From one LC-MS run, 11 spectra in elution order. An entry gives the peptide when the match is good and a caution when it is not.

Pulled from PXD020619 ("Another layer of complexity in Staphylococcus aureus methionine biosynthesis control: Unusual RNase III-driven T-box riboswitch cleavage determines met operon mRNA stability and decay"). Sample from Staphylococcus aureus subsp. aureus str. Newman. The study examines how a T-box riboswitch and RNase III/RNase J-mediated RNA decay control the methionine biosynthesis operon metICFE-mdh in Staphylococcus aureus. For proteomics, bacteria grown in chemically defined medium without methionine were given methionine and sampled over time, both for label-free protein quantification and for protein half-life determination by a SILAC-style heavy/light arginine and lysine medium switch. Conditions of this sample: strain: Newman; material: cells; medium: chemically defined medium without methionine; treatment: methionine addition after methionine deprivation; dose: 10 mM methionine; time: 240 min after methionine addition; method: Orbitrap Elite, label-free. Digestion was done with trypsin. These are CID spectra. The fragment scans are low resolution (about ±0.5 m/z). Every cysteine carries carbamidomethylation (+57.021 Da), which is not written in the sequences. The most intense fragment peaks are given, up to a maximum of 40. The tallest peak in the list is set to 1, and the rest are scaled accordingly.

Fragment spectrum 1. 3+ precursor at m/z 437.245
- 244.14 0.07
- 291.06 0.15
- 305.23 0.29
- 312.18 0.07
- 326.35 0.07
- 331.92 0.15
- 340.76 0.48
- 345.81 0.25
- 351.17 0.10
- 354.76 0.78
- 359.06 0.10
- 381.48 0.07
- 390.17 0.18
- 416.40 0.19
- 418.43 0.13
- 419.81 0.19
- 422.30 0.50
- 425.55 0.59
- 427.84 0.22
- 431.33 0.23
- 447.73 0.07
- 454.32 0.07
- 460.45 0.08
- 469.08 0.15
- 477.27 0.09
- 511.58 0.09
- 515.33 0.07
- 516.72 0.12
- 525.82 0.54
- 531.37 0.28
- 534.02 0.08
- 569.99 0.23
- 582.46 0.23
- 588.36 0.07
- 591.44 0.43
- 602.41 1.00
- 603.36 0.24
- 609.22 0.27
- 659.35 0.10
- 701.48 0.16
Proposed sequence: no confident match

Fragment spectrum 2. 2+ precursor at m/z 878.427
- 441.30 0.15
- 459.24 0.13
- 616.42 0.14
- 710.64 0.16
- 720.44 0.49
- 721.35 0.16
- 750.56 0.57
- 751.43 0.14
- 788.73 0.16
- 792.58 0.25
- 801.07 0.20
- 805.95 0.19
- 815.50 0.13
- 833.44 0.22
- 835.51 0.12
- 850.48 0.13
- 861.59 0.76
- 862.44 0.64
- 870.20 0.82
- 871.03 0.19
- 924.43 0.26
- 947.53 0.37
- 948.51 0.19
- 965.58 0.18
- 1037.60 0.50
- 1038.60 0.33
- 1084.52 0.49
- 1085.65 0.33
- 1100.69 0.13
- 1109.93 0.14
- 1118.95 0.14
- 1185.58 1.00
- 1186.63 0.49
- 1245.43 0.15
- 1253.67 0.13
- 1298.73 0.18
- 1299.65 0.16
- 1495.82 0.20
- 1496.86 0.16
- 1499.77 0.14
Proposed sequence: unidentified

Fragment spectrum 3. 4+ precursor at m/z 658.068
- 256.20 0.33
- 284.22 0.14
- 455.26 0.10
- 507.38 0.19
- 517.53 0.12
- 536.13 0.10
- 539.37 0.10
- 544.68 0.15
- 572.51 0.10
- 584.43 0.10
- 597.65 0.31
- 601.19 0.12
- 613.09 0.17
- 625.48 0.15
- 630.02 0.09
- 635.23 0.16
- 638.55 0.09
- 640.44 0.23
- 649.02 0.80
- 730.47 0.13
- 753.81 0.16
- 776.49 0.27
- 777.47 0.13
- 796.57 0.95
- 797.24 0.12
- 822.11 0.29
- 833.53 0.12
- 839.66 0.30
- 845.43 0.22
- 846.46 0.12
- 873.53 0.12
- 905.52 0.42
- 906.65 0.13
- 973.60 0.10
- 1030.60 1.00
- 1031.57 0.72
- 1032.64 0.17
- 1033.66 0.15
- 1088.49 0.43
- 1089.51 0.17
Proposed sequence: no reliable match

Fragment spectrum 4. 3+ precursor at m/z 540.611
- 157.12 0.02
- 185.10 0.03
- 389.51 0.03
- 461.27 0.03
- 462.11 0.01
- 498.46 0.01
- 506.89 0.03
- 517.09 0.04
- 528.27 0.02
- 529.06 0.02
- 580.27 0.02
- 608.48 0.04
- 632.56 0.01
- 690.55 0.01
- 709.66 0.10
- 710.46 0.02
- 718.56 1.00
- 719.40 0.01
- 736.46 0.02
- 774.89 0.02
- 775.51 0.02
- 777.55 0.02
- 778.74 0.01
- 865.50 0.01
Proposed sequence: none found

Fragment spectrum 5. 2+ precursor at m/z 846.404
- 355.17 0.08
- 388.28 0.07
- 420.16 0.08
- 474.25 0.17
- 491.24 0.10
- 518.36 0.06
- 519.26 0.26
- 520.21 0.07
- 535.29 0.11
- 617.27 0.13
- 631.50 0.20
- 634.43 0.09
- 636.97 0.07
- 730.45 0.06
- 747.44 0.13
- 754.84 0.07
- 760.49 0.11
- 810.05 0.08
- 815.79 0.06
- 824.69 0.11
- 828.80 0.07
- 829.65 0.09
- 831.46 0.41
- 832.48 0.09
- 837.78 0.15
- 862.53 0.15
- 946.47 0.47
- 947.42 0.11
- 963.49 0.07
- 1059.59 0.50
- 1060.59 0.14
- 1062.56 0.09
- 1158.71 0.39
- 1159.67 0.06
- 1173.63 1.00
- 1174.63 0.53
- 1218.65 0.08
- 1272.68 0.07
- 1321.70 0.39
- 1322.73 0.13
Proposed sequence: AGGAYVPIDPNYPSDR
Reliability: 75%
Alternative assignments: -
Ions assigned:
420.16,b5
474.25,y4
491.24,a6
519.26,b6
520.21,b6 iso1
636.97,y11++
831.46,y7-NH3
832.48,y7-NH3 iso1
946.47,y8-NH3
947.42,y8-NH3 iso1
963.49,y8
1173.63,y10
1174.63,y10 iso1
1218.65,b12
1272.68,y11

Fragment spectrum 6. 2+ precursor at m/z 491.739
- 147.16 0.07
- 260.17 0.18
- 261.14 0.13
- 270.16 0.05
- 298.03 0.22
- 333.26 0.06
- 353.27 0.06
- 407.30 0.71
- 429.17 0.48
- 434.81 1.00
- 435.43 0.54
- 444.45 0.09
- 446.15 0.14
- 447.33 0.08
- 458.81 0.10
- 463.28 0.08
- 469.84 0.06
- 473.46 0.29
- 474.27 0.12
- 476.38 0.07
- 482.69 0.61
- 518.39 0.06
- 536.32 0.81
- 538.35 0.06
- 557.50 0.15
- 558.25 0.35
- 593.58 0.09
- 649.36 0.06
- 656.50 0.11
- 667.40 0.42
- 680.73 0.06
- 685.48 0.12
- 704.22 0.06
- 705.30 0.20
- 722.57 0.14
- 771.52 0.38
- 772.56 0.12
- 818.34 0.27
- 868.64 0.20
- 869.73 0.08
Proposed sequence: EWMEFLK
Reliability: 95%
Alternative assignments: -
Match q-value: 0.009; Protein match: Molybdenum ABC transporter, periplasmic molybdate-binding protein (modA, A0A0H3K9Z9); Organism: Staphylococcus aureus
Ions assigned:
147.16,y1
260.17,y2
298.03,b2-H2O
407.30,y3
429.17,b3-H2O
482.69,precursor-H2O++
518.39,y4-H2O
536.32,y4
558.25,b4-H2O
649.36,y5-H2O
667.40,y5
705.30,b5-H2O
818.34,b6-H2O

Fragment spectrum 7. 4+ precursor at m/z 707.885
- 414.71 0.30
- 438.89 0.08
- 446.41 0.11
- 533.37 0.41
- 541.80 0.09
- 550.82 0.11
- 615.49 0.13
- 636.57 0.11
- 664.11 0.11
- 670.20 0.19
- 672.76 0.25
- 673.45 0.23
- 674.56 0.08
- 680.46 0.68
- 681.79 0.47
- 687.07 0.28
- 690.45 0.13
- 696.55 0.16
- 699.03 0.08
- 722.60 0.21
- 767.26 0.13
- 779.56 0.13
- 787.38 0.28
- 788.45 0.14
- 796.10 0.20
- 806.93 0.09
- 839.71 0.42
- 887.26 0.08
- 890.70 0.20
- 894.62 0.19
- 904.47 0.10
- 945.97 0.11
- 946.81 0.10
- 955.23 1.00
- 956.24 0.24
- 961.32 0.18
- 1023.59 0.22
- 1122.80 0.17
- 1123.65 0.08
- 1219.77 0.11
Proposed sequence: unidentified

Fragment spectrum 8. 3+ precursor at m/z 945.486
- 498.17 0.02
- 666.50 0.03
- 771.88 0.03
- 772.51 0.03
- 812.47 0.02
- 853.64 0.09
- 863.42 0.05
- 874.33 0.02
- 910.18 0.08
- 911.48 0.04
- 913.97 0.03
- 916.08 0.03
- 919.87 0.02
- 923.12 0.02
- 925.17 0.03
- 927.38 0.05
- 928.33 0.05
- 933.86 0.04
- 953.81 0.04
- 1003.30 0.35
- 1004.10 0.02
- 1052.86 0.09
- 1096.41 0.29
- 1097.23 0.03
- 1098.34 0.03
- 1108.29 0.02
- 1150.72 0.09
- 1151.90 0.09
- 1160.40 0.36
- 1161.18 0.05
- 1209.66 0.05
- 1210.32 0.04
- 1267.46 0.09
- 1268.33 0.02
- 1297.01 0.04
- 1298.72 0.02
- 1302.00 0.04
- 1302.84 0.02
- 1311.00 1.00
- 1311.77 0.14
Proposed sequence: TISDVQSVVSLYGQSFVKDDVSIYGK
Reliability: 90%
Alternative assignments: -
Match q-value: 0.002; Protein match: DNA polymerase I (polA, A0A0H3K8Y7); Organism: Staphylococcus aureus
Ions assigned:
498.17,b5-H2O
771.88,y14++
812.47,b8-H2O
853.64,y15++
910.18,y16++
911.48,b9-H2O
953.81,y17++
1003.30,y18++
1052.86,y19++
1096.41,y20++
1160.40,y21++
1209.66,y22++
1267.46,y23++
1311.00,y24++

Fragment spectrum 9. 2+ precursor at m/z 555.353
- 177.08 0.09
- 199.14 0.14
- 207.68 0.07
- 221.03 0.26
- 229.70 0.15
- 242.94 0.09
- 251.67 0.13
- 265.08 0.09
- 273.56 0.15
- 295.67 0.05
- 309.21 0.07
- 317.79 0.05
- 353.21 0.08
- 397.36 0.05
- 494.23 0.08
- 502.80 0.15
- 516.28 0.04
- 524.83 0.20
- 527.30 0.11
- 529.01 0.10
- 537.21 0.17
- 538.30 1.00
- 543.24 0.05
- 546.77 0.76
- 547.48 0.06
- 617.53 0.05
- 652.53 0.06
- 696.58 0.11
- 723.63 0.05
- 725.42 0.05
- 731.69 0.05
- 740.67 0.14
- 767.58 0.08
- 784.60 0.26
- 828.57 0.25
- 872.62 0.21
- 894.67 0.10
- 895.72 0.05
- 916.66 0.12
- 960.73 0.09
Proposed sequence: no confident match

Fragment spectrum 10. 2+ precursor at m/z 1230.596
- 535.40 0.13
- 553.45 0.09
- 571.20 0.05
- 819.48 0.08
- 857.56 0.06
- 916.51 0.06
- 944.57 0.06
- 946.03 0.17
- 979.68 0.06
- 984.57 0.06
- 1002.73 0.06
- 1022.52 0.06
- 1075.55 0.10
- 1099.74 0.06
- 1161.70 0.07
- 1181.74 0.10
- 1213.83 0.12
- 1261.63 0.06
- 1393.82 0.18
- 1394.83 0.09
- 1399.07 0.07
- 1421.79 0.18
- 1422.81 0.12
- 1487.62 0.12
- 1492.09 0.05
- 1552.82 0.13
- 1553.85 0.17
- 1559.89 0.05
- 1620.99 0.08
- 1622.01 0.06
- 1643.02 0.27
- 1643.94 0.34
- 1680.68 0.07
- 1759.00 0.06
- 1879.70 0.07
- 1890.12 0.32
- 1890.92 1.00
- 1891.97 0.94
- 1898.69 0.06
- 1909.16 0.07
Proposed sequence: VTVASIPLQMCSVMEDFYIEK
Reliability: 35%
Alternative assignments: -
Ions assigned:
535.40,y4-NH3
553.45,b6-H2O
571.20,b6
1022.52,b10-H2O
1890.12,y15
1890.92,b17-H2O
1891.97,b17-H2O iso1

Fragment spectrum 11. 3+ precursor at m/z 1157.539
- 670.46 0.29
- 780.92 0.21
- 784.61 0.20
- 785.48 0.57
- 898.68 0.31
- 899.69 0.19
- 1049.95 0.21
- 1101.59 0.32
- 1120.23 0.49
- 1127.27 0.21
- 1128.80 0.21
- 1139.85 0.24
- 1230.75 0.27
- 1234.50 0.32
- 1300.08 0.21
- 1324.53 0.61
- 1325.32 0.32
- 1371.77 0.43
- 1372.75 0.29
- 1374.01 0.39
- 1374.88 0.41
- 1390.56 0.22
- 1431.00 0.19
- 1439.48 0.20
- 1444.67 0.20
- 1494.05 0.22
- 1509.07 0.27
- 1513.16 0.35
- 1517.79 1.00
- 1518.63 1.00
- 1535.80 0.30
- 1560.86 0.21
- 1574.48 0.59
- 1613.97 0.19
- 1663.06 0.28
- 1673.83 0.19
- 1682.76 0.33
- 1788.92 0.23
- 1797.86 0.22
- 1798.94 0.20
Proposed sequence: not identified